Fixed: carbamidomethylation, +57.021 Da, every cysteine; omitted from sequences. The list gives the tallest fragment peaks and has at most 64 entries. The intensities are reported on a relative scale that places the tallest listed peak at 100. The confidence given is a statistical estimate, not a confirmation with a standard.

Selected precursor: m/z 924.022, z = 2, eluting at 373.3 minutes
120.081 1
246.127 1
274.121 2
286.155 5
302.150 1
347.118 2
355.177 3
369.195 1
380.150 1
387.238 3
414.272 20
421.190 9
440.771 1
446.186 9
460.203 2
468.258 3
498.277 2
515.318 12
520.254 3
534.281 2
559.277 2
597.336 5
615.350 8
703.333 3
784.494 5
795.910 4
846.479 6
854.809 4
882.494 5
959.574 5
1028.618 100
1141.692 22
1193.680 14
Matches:
  VWCLFLPFGLVTPGIK (prob. 0.99)
Cleavages seen: 8 of 15
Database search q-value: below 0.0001
Order taken from the database: V1-W2, P7-F8, G9-V11, P13-K16
Ions assigned: y4 414.272; y5 515.318; y8 784.494; y10 1028.618; y11 1141.692; b2 286.155; b3 446.186; b4 559.277; internal-CL-CO 246.127; internal-CL 274.121; internal-PFG 302.150; internal-WC 347.118; internal-CLF 421.190; internal-WCL 460.203; internal-PFGLVT 615.350; imm. F 120.081

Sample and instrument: Species listed for the study: Homo sapiens and Toxoplasma gondii RH. Recorded for this sample: strain: RH AP2XII-1 mAID / AP2XI-2 mAID; material: infected human foreskin fibroblast cells; genotype: AP2XII-1 and AP2XI-2 conditional double knockdown (auxin-inducible degron); treatment: indole-3-acetic acid (AP2 depletion); time: 48 h; medium: DMEM with 10% fetal bovine serum. Proteins were proteolysed with trypsin. Run on Q Exactive HF.